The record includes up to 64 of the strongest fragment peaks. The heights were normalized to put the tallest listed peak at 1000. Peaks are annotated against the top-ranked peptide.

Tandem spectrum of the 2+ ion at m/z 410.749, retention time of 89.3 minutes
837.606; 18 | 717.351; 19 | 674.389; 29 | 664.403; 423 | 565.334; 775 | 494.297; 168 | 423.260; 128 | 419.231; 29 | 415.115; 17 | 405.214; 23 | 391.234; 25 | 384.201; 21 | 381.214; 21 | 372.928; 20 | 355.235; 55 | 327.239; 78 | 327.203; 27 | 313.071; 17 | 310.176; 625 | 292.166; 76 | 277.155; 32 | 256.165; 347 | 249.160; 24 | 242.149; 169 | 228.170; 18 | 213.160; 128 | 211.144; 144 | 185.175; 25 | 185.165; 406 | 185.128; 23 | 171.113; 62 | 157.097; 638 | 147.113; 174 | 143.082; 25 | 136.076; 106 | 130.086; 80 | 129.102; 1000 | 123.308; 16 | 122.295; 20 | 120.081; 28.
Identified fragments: 147.113 [y1 +K], 310.176 [y2 +Y], 423.260 [y3 +I], 494.297 [y4 +A], 565.334 [y5 +A], 664.403 [y6 +V], 157.097 [b1 +(+43.01)-L], 256.165 [b2 +V], 327.203 [b3 +A], 674.389 [b6 +AIY], 130.086 [y1-NH3], 292.166 [y2-H2O], 129.102 [a1], 228.170 [a2], 143.082 [internal-AA], 171.113 [internal-VA], 185.128 [internal-AI], 242.149 [internal-VAA], 249.160 [internal-IY-CO], 277.155 [internal-IY], 355.235 [internal-VAAI], 419.231 [internal-AAIY], 136.076 [immonium Y]
ID: (+43.01)-LVAAIYK
Match probability: 85%
Modified residues: carbamylation on the N-terminus | Monoisotopic mass: 819.4854 Da | Bond coverage: 6 of 6 | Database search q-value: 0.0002 | Observed mass: 819.483 Da | Order not shown by the fragments: none

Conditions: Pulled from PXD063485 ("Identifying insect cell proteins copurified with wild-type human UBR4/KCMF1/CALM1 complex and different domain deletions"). Species of origin: Trichoplusia ni. Experimental condition: strain: High Five cells; material: purified recombinant human UBR4/KCMF1/CALM1 complex with copurified insect proteins; extract: HisTrap affinity and size-exclusion purification. Protein digestion was performed with trypsin. Which instrument and fragmentation? Orbitrap Exploris 480 and HCD.